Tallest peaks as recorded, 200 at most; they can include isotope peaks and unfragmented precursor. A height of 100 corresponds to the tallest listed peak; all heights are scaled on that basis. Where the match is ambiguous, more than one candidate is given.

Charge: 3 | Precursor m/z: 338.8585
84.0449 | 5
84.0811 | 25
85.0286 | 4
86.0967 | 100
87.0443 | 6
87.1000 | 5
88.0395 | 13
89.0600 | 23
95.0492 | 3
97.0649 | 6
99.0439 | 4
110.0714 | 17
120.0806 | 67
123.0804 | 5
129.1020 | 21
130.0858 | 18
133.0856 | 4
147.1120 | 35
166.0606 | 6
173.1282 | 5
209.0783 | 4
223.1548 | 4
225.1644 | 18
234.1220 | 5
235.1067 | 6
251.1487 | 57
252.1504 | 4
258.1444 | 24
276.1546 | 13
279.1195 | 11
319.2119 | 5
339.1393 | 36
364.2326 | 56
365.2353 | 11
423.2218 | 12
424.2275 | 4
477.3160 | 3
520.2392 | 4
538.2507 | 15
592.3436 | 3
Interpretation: IHLLDFEK (firm, 99%)
PTMs: none | Molecular formula: C48H75N11O13 | Mass error: -0.9 ppm | Share of listed intensity explained: 77% | Cleavages seen: 6 of 7 | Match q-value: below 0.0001 | Source protein: Outer spore wall protein 7 (OSW7, P43611) | Taxon: Saccharomyces cerevisiae | Order not fixed by the main ion series: I1-H2
Fragment ions: 84.0449: imm. E-H2O | 84.0811: imm. K-NH3 | 86.0967: imm. L/I | 87.1000: imm. L/I isotope | 88.0395: imm. D | 110.0714: imm. H | 120.0806: imm. F | 129.1020: y1-H2O | 130.0858: y1-NH3 | 147.1120: y1 | 223.1548: a2 | 251.1487: b2 | 252.1504: b2 isotope | 258.1444: y2-H2O | 276.1546: y2 | 364.2326: b3 | 365.2353: b3 isotope | 423.2218: y3 | 424.2275: y3 isotope | 477.3160: b4 | 520.2392: y4-H2O | 538.2507: y4 | 592.3436: b5

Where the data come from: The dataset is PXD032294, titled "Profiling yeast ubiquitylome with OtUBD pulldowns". The sample was sourced from Saccharomyces cerevisiae. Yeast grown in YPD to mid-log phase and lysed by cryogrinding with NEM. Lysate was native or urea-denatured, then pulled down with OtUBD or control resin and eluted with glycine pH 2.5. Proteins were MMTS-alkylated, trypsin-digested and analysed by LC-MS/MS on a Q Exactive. Sample conditions: material: whole cell lysate, affinity pulldown eluate; medium: YPD; time: mid-exponential phase. The digesting enzyme was trypsin. Acquisition instrument: Q Exactive.